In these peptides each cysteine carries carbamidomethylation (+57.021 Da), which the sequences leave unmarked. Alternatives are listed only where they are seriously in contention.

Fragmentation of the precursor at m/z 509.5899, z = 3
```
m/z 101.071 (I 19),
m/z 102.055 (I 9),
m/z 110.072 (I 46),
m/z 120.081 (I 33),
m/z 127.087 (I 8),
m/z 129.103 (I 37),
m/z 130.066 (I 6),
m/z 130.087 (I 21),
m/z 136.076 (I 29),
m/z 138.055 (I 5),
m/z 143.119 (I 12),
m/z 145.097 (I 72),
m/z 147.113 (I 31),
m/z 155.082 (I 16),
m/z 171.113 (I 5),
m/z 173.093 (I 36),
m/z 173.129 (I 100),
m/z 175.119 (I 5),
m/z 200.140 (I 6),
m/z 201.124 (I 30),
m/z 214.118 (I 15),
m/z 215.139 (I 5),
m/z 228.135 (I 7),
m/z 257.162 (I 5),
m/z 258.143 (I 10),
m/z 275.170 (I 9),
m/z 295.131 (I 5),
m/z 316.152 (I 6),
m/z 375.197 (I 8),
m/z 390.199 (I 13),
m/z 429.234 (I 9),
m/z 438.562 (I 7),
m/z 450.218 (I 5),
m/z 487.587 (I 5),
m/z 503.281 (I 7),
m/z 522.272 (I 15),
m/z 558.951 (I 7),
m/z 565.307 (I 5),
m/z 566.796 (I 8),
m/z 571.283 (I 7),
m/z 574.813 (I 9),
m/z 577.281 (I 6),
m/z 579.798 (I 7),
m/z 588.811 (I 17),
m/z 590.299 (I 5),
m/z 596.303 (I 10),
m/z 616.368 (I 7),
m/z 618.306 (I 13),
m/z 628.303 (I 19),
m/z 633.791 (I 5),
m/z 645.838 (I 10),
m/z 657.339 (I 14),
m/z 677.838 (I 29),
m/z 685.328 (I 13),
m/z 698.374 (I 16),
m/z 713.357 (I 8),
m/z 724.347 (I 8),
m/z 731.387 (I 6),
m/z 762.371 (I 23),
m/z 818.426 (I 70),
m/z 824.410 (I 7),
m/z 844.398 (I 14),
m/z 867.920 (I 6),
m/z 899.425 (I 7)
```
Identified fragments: 147.113 (y1 +K), 762.371 (y6), 899.425 (y7 +H), 450.218 (y7^2), 571.283 (y9^2 +LE), 628.303 (y10^2 +N), 677.838 (y11^2 +V), 713.357 (y12^2 +A), 173.093 (b2 +TA), 129.103 (y1-18), 130.087 (y1-17), 258.143 (y2-18), 698.374 (y6-64), 596.303 (y10-64^2), 645.838 (y11-64^2), 155.082 (b2-18), 145.097 (a2), 102.055 (imm. E), 110.072 (imm. H)
Likeliest peptide: TAVNLEHPEM(ox)LEK
Probability correct: 0.99
Modifications: oxidation on M10 | Elemental formula: C65H107N17O23S | Precursor error: +2.1 ppm | Bonds covered: 7 of 12 | Protein match: Glutathione S-transferase kappa 1 (GSTK1, Q9Y2Q3) | Order taken from the database: L5-E6, P8-E12

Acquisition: Source species: Homo sapiens. Sample conditions: method: Q Exactive, LC-MS/MS. Fragmentation technique: HCD.